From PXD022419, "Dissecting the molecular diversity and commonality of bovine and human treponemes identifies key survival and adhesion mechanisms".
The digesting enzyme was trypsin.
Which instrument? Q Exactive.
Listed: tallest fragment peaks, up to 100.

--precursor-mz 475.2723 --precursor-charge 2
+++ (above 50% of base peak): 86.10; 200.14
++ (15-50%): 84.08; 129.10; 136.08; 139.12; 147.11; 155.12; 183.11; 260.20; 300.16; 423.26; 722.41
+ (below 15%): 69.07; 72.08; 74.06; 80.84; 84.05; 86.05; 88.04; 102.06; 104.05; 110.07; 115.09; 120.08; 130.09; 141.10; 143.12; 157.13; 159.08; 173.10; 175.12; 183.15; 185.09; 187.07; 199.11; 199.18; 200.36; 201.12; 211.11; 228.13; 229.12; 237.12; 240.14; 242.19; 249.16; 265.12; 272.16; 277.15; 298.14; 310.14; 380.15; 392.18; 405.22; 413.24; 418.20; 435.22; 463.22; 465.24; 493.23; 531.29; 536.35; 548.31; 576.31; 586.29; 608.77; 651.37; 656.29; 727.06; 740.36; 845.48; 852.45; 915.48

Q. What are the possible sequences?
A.
* NIADIYLK: confident

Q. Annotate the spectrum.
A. 147.11 -> y1, 260.20 -> y2, 423.26 -> y3, 536.35 -> y4, 651.37 -> y5, 722.41 -> y6, 228.13 -> b2, 129.10 -> y1-H2O, 130.09 -> y1-NH3, 242.19 -> y2-H2O, 211.11 -> b2-NH3, 200.14 -> a2, 159.08 -> int AD-CO, 187.07 -> int AD, 201.12 -> int DI-CO, 229.12 -> int DI, 249.16 -> int IY-CO, 277.15 -> int IY, 300.16 -> int IAD, 392.18 -> int DIY, 413.24 -> int IADI, 463.22 -> int ADIY, 84.08 -> Imm-K-NH3, 86.10 -> Imm-L/I, 88.04 -> Imm-D, 136.08 -> Imm-Y